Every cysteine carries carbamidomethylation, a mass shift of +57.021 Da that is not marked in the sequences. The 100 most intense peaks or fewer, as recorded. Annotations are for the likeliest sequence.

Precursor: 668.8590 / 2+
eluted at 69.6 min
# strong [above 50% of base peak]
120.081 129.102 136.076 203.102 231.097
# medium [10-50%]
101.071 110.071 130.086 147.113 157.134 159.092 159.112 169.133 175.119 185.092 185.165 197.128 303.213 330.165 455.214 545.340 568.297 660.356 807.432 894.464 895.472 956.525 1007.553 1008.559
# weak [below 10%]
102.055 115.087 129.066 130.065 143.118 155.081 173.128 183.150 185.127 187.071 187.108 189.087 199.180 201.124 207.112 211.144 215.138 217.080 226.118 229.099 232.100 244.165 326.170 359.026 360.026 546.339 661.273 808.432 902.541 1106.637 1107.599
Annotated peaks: y1 at 175.119 | y5 at 545.340 | y6 at 660.356 | y7 at 807.432 | y8 at 894.464 | y9 at 1007.553 | b2 at 231.097 | b3 at 330.165 | a2 at 203.102 | internal LS-CO at 173.128 | internal LS at 201.124 | E immonium at 102.055 | F immonium at 120.081 | b2 isotope at 232.100 | y5 isotope at 546.339 | y7 isotope at 808.432 | y8 isotope at 895.472 | y9 isotope at 1008.559
Rank 1: TEVLSFDGSILR
Assignment confidence: firm, 99%
Other contenders: none close
Modifications: none; Formula: C59H97N15O20; Monoisotopic mass: 1335.7034 Da; Intensity explained: 48%; Cleavages seen: 7 of 11; Observed mass: 1335.703 Da

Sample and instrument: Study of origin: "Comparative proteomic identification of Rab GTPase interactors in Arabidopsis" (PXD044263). The sample is from Arabidopsis thaliana. Sample details: strain: Col-0; material: roots; treatment: naphthyl acetic acid; dose: 5 µM; time: 3 days after treatment (17 days growth); medium: 0.3x Murashige and Skoog, 1% sucrose, liquid; extract: anti-GFP co-immunoprecipitation of crosslinked microsomes. Protease for the digest: trypsin. Spectra from Q Exactive.